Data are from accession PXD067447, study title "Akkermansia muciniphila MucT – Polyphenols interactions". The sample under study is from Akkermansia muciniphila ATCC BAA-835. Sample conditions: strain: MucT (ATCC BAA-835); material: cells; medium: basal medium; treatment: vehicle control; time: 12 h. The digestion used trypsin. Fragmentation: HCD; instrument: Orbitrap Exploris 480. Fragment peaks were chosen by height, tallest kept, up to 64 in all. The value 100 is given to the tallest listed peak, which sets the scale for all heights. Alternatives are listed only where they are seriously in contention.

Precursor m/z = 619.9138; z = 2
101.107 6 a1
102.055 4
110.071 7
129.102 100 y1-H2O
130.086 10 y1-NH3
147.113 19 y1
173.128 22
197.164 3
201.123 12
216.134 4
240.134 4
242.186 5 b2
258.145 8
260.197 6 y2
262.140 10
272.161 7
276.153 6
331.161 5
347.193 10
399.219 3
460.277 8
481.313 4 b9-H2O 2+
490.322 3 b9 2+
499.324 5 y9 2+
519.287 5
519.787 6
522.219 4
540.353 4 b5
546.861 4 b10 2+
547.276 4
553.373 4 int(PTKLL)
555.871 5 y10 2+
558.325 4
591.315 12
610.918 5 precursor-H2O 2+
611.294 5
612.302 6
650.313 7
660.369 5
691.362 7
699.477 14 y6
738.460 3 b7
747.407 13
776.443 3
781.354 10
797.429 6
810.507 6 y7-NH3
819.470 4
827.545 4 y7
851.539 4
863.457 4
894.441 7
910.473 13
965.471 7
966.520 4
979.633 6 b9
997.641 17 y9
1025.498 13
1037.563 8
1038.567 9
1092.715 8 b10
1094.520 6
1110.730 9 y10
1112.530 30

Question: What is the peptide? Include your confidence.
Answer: {"KLGIQPTKLLK": 0.99}
Likely co-fragmented peptide: KSDYGVMLAEK (2+, m/z 620.82): b2 216.13, y2 276.15, b3 331.16, y3 347.19, y4 460.28, y5 591.32, b6 650.31, y7 747.41, b7 781.35, b8 894.44, y8 910.47, b9 965.47, y9 1025.50, b10 1094.52, y10 1112.53